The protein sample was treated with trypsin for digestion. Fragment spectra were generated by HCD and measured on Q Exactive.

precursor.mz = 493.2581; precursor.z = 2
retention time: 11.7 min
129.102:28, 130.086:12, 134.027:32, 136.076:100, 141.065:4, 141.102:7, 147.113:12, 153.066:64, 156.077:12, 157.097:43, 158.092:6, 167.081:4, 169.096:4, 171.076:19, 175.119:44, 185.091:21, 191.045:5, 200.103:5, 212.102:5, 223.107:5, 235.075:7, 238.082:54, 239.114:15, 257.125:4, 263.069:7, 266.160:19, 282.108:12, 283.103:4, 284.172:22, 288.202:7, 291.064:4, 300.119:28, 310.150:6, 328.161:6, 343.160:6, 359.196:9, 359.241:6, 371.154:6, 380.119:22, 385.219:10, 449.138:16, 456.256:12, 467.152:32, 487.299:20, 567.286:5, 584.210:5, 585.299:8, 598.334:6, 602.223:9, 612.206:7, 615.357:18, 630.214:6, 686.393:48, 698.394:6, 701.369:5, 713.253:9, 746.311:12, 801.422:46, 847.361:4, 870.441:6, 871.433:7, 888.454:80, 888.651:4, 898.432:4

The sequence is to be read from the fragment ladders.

The precursor at m/z 493.2581 with charge 2+ has a neutral mass of 984.502 Da.

Beginning at water plus a proton (19.018), read the y ions from the C-terminus:
y1 175.119: +156.101 = R
y2 288.202: +113.083 = L/I
y3 359.241: +71.039 = A
y4 487.299: +128.058 = Q
y5 615.357: +128.058 = Q
y6 686.393: +71.036 = A
y7 801.422: +115.029 = D
y8 888.454: +87.032 = S
End of the y ladder to MH+: 97.05 = P

b series, N-terminal end first, starting from the mass of a proton (1.007):
b2 185.091: +184.084 = tentatively P + S, order unknown
b3 300.119: +115.028 = D
b4 371.154: +71.035 = A

Record: peptide PSDAQQALR, matched; mass 984.499 Da, calculated. These steps cannot tell L from I.

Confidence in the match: 0.99
Matched peaks: 175.12 (y1), 288.20 (y2), 359.24 (y3), 487.30 (y4), 615.36 (y5), 686.39 (y6), 801.42 (y7), 888.45 (y8), 185.09 (b2), 300.12 (b3), 371.15 (b4), 158.09 (y1-NH3), 598.33 (y5-NH3), 870.44 (y8-H2O), 871.43 (y8-NH3), 167.08 (b2-H2O), 282.11 (b3-H2O), 157.10 (a2), 343.16 (a4), 328.16 (internal AQQ)